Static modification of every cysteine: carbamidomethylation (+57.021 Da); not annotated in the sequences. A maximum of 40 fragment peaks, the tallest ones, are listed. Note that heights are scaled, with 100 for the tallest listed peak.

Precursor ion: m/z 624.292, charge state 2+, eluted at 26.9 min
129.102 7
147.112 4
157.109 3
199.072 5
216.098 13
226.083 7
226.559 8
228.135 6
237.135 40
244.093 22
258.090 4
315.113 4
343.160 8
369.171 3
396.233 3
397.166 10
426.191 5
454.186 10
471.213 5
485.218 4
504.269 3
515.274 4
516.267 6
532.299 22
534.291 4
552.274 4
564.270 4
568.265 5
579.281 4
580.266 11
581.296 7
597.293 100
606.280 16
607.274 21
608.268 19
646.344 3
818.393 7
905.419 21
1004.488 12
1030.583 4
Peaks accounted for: 147.112 y1, 504.269 y4, 646.344 y6, 818.393 y8, 905.419 y9, 1004.488 y10, 244.093 b2, 343.160 b3, 129.102 y1-H2O, 226.083 b2-H2O, 216.098 a2
Rank 1: NEVSGDAADEIK (near certain, 99%)
Modified residues: none | Formula: C50H82N14O23 | Calculated monoisotopic mass: 1246.5677 Da | Matched intensity: 24% | Cleavages seen: 6 of 11 | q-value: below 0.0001 | Protein match: Protein-export membrane protein SecF (secF, H9UE73) | Position in protein: 127-138 | Protein's organism: Fervidobacterium pennivorans | Neutral mass: 1246.569 Da | Cleavage: one end was not made by the enzyme | Order not shown by the fragments: N1-E2, G5-D6, D9-I11

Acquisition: Organism of origin: Fervidobacterium pennivorans DSM 9078. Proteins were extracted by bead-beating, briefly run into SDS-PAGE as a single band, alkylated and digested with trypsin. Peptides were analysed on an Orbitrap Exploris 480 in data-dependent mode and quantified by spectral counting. Recorded for this sample: strain: DSM 9078; genome: CP003260. Peptides were generated by digestion with trypsin. The instrument in this experiment was Orbitrap Exploris 480.